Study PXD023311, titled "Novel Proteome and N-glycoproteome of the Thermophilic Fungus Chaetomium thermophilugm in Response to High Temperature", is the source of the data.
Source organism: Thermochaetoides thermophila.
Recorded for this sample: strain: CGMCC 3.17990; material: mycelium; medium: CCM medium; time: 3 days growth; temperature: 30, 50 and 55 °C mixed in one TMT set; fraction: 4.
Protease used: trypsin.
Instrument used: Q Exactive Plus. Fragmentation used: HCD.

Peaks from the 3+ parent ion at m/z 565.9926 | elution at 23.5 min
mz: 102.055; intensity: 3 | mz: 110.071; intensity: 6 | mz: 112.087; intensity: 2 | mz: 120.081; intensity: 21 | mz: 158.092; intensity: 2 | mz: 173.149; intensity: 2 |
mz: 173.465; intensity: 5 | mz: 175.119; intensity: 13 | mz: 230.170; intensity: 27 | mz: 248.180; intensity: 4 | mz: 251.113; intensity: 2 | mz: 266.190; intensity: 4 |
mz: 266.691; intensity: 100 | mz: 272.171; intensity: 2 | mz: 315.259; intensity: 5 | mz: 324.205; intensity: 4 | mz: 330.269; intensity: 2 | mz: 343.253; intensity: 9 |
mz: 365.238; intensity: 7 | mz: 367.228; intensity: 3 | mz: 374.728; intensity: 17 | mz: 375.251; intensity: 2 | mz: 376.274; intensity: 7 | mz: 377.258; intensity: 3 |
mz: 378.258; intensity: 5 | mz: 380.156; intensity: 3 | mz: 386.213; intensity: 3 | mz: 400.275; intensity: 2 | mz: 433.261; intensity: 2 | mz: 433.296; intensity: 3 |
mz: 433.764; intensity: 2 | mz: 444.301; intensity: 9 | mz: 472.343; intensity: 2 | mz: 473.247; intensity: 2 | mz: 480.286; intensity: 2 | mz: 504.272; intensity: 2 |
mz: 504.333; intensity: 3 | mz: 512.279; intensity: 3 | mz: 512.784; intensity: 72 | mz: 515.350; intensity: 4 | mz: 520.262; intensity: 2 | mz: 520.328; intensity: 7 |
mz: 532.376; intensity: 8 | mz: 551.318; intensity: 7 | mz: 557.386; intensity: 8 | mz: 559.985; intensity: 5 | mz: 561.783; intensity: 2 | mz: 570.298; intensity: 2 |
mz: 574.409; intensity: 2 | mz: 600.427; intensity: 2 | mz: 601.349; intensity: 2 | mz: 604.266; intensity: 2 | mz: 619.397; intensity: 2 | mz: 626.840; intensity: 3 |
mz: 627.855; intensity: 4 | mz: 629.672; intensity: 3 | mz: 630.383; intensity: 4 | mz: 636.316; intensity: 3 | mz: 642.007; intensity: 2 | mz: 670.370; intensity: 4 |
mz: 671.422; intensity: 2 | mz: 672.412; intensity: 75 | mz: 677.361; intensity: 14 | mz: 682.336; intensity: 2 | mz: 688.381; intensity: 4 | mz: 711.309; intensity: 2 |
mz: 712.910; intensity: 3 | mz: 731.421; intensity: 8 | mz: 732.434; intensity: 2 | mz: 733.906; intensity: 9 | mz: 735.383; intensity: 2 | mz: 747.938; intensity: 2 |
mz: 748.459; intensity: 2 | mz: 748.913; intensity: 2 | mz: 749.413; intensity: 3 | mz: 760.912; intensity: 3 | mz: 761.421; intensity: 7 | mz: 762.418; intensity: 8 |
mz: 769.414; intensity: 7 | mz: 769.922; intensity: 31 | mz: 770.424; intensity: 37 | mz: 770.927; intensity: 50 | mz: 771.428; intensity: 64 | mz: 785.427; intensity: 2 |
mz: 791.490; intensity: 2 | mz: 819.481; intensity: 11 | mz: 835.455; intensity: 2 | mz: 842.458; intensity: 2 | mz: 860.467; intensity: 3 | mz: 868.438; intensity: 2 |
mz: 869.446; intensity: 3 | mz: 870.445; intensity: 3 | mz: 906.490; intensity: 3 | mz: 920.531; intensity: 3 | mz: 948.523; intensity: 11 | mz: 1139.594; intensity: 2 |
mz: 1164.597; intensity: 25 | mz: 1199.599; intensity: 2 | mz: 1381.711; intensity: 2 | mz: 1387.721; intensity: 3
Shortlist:
  [TMT6plex]-LTLDFETN[Deamidated]K[TMT6plex]R, 0.99
Monoisotopic mass: 1694.9609 Da; Precursor error: -2.9 ppm; Share of listed intensity explained: 55%; Cleavages seen: 9 of 9; Organism: Chaetomium thermophilum; Measured neutral mass: 1694.956 Da
Ion assignments: imm E = 102.06, imm R-NH3 = 112.09, imm F = 120.08, y1-NH3 = 158.09, y1 = 175.12, whole tag = 230.17, y2^2 = 266.69, a1 = 315.26, y3^2 = 324.21, b1 = 343.25, y4^2 = 374.73, b2 = 444.30, y6-NH3^2 = 504.27, y6^2 = 512.78, y2-NH3 = 515.35, y2 = 532.38, b3 = 557.39, parent-H2O^3 = 559.99, y7-NH3^2 = 561.78, y7^2 = 570.30, y8^2 = 626.84, y3-NH3 = 630.38, b4 = 672.41, y9^2 = 677.36, y4-NH3 = 731.42, a5 = 791.49, b5 = 819.48, y5-NH3 = 860.47, a6 = 920.53, b6 = 948.52, y7 = 1139.59, b8 = 1164.60